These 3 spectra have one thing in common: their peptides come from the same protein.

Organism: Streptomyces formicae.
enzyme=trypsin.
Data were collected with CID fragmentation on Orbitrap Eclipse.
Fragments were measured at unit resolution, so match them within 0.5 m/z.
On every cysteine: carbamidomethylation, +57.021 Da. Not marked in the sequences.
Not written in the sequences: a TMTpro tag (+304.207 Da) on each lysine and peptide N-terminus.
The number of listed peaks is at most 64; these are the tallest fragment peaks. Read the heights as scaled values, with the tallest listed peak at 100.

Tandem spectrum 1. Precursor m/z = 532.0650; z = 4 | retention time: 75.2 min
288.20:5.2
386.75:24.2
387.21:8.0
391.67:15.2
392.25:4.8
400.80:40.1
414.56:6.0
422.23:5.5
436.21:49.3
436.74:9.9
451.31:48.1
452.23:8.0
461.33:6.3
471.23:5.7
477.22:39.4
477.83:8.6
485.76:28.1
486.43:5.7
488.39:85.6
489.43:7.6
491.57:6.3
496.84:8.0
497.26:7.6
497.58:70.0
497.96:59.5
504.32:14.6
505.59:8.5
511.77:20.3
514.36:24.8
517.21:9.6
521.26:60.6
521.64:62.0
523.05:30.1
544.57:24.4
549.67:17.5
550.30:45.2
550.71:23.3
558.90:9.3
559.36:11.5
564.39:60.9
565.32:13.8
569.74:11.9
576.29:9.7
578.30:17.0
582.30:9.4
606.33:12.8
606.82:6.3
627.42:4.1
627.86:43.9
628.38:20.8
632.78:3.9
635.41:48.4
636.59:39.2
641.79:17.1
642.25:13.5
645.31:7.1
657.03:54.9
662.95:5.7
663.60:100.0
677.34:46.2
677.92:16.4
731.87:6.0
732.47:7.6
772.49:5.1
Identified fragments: y1 (451.31); y2 (564.39); y3 (635.41); y4 (772.49); y4^2 (386.75); y5^2 (422.23); y7^2 (514.36); y8^2 (578.30); y9^2 (627.86); y10^2 (663.60); y11^2 (731.87); y11^3 (488.39); b2 (477.22); b3 (576.29); b5^2 (400.80); b6^2 (436.21); b7^2 (485.76); b9^2 (606.33); b10^2 (641.79); b11^2 (677.34); b4-H2O (645.31); y1 isotope (452.23); y2 isotope (565.32)
Peptide call: GDVSHAVQLAAHALK [99%]

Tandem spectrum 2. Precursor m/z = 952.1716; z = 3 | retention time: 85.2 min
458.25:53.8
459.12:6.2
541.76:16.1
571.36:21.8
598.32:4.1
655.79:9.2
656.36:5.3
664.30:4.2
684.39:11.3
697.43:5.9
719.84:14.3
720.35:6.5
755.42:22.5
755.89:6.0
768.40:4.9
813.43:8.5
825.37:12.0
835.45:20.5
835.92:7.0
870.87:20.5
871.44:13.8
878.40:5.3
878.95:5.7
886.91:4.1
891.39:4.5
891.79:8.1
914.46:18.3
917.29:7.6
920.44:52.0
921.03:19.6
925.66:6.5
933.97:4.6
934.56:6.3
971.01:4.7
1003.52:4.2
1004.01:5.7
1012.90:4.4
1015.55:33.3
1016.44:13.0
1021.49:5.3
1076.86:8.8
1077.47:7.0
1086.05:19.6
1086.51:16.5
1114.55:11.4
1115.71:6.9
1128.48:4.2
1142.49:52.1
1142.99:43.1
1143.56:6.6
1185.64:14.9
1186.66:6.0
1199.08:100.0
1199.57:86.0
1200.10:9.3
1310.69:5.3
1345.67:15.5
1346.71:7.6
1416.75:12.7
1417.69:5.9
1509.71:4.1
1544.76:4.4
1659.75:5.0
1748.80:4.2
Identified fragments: y4 (458.25); y5 (571.36); y6 (684.39); y7 (813.43); y8 (914.46); y9 (1015.55); y10 (1114.55); y11 (1185.64); y12 (1345.67); y13 (1416.75); y14 (1544.76); y15 (1659.75); y16^2 (886.91); b4 (697.43); b5 (768.40); b9^2 (541.76); b10^2 (598.32); b11 (1310.69); b11^2 (655.79); b12^2 (719.84); b13 (1509.71); b13^2 (755.42); b14^2 (835.45); b15^2 (870.87); b16^2 (920.44); b17^2 (971.01); b18^2 (1021.49); b19^2 (1086.05); b20^2 (1142.49); b21^2 (1199.08); y12-H2O^2 (664.30); y4 isotope (459.12); y9 isotope (1016.44); y10 isotope (1115.71); y11 isotope (1186.66); y12 isotope (1346.71); y13 isotope (1417.69)
Peptide call: ALAHAAAGDIDQACAVTTEILPSVR [99%]

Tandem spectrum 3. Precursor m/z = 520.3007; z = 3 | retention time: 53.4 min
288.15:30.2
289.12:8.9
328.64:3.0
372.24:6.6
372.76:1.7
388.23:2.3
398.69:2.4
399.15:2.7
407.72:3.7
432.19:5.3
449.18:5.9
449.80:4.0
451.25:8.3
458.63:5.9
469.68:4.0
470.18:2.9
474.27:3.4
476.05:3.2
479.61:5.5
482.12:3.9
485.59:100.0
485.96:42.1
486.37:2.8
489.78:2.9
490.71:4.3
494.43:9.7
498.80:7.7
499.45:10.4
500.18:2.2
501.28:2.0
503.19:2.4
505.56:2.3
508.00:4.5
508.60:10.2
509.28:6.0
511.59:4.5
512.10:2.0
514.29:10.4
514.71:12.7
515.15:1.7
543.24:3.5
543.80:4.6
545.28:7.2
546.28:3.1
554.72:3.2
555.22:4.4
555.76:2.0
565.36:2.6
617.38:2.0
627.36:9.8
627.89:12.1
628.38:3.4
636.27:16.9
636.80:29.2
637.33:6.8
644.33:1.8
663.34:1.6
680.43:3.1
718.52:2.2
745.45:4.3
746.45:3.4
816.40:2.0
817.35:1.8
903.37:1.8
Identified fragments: y2 (288.15); y4 (474.27); y5 (545.28); y6 (644.33); y7 (745.45); y8 (816.40); b10^2 (636.80); b10-H2O^2 or y6-NH3 (627.36); precursor-H2O^3 (514.71); y5 isotope (546.28)
Peptide call: LTHSATVAADLR [99%]

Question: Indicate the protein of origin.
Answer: Putative DNA-binding protein (KY5_1255, A0A291Q431).

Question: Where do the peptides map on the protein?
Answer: GDVSHAVQLAAHALK (244-258), ALAHAAAGDIDQACAVTTEILPSVR (362-386), LTHSATVAADLR (387-398).

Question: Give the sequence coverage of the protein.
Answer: Covered residues: 52/430 (12%).